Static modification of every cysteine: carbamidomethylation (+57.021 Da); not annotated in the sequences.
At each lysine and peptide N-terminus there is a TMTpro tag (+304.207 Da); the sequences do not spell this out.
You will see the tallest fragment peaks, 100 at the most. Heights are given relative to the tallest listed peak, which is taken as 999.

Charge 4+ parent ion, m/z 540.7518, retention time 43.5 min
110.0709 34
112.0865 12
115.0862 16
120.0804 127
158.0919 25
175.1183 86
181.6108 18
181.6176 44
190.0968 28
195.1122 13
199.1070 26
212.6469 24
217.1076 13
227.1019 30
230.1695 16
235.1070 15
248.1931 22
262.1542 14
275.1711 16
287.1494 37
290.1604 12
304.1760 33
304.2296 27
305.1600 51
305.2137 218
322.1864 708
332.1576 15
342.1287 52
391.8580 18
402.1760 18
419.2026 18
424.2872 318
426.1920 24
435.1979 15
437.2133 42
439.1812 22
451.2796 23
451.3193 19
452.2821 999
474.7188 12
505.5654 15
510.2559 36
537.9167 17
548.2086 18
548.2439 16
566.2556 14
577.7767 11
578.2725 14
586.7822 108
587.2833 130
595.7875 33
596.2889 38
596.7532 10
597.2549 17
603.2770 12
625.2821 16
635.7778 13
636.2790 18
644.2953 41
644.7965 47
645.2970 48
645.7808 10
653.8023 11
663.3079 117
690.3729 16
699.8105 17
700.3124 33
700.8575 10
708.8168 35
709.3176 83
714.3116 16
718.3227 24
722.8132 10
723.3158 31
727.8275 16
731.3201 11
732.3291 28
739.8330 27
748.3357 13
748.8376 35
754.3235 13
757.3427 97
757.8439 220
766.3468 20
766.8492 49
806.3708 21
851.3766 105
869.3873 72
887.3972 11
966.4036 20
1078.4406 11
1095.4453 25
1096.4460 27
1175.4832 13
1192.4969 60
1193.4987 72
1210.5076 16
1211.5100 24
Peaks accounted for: 175.1183 (y1 +R), 322.1864 (y2 +F), 437.2133 (y3 +D), 566.2556 (y4 +E), 663.3079 (y5 +P), 332.1576 (y5(2+)), 452.2821 (b1 +F), 158.0919 (y1-NH3), 304.1760 (y2-H2O), 305.1600 (y2-NH3), 419.2026 (y3-H2O), 548.2439 (y4-H2O), 645.2970 (y5-H2O), 732.3291 (y6-H3PO4), 869.3873 (y7-H3PO4), 435.1979 (y7-H3PO4(2+)), 586.7822 (y9-H3PO4(2+)), 644.2953 (y10-H3PO4(2+)), 708.8168 (y11-H3PO4(2+)), 757.3427 (y12-H3PO4(2+)), 424.2872 (a1), 195.1122 (int(PP)), 199.1070 (int(PE-CO)), 227.1019 (int(PE)), 342.1287 (int(PED)), 439.1812 (int(PPED)), 110.0709 (H immonium), 112.0865 (R-NH3 immonium), 120.0804 (F immonium), 305.2137 (whole tag), 587.2833 (y9-H3PO4(2+) 13C), 644.7965 (y10-H3PO4(2+) 13C)
Rank 1: FPPEDFRHS[Phospho]PEDFR
How sure: near certain, 99%
Mods: phosphorylation on S9; Monoisotopic mass: 2158.9798 Da; Cleavages seen: 6 of 13; From protein: RNA-binding protein 12B (RBM12B, Q8IXT5); Protein positions: 567-580; Species: Homo sapiens; Observed mass: 2158.978 Da; Stretches of unproven order: P2-S9

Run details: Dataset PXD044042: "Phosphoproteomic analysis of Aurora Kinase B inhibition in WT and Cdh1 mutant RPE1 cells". Biological source: Homo sapiens. The peptides result from digestion with trypsin. The instrument in this experiment was Orbitrap Eclipse; ions were fragmented by HCD.